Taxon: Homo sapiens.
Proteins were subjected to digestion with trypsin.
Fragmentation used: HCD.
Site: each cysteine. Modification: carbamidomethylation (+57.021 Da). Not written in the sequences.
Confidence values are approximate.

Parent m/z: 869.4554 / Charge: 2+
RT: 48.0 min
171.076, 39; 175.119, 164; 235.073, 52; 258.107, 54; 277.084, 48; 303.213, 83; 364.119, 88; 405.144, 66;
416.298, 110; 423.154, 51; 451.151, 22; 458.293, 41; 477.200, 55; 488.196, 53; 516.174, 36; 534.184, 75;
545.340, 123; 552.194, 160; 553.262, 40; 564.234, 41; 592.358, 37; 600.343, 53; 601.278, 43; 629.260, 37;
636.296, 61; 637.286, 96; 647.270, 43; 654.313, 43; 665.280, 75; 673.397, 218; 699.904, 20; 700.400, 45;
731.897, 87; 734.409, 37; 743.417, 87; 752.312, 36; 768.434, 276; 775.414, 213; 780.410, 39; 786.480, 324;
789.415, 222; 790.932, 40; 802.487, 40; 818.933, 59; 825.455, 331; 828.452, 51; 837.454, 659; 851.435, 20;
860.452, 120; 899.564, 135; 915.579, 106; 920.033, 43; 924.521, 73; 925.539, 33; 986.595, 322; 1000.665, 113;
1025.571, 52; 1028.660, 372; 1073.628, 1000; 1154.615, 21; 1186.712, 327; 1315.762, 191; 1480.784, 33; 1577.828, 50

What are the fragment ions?
175.119: y1 +R, 303.213: y2 +K, 416.298: y3 +L, 545.340: y4 +E, 673.397: y5 +Q, 786.480: y6 +L, 899.564: y7 +I, 986.595: y8 +S, 1073.628: y9 +S, 1186.712: y10 +I, 1315.762: y11 +E, 731.897: y12(2+) +M[+15.9949], 775.414: y13(2+) +S, 818.933: y14(2+) +S, 423.154: b4, 552.194: b5 +E, 665.280: b6 +I, 752.312: b7 +S, 699.904: y12-CH4SO(2+), 743.417: y13-CH4SO(2+), 171.076: b2-H2O, 258.107: b3-H2O, 405.144: b4-H2O, 488.196: b5-CH4SO, 534.184: b5-H2O, 601.278: b6-CH4SO, 647.270: b6-H2O, 637.286: a6, 837.454: parent-CH4SO(2+), 860.452: parent-H2O(2+), 235.073: int(SM[+15.9949]), 277.084: int(M[+15.9949]E), 364.119: int(SM[+15.9949]E), 451.151: int(SSM[+15.9949]E), 477.200: int(SM[+15.9949]EI)

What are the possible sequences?
  TSSM[+15.9949]EISSILQELKR, 99%

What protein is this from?
Centrosomal protein of 170 kDa (CEP170, Q5SW79), residues 1468 to 1482 (shared; other genes: 1).